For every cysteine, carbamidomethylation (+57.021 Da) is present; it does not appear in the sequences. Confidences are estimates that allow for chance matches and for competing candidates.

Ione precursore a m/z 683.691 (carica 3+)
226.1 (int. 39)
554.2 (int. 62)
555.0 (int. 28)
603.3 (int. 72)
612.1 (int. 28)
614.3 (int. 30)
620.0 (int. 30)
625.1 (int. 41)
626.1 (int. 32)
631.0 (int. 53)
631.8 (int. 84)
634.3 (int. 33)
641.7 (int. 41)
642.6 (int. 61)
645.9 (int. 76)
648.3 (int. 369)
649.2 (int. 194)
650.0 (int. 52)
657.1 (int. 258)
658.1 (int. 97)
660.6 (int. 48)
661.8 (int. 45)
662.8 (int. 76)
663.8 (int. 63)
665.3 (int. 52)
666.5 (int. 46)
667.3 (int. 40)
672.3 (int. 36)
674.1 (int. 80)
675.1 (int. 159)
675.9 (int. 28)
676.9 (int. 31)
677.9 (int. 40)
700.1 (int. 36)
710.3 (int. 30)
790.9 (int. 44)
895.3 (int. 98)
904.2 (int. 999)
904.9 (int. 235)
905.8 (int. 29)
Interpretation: NKPEMVQDLVNAHVDAIR
Match probability: 90%
Modified residues: none; Theoretical neutral mass: 2048.0473 Da; Backbone bonds with an ion: 4 of 17; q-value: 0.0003; Organism: Eubacterium limosum; Precursor neutral mass: 2048.051 Da; Order not shown by the fragments: N1-K2, P3-E4, M5-V10, N11-A12, H13-R18
What each peak is:
- 904.2: y16++
- 895.3: y8
- 790.9: y14++
- 710.3: y6

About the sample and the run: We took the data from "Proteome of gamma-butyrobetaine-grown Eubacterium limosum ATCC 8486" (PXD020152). The sample was sourced from Eubacterium limosum. The protein sample was treated with trypsin for digestion. Tandem mass spectra were obtained on Orbitrap Fusion. The fragment scans are low resolution (about ±0.5 m/z).